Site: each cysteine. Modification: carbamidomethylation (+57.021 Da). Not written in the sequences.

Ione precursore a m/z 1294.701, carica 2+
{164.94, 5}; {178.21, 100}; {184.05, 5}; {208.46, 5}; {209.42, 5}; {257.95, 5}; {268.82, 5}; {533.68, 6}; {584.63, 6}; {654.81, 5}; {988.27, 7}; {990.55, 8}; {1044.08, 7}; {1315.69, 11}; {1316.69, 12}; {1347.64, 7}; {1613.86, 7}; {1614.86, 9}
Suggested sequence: SLSVLSSSTIIANPDIPEAYK(+114.04)LR (about even)
Peak identities:
1316.69	y_10 iso1
1315.69	y_10
1614.86	y_13 iso1
990.55	y_7
1613.86	y_13

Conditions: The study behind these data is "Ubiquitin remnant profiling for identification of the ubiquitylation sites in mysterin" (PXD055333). The sample material stems from Homo sapiens. The sample: strain: HEK293T; material: cells; genotype: mysterin RZ finger mutant (H4509A) overexpression; extract: K-ε-GG ubiquitin remnant peptide enrichment. For digestion, trypsin was used. Fragment spectra were generated by HCD and measured on Orbitrap Fusion Lumos.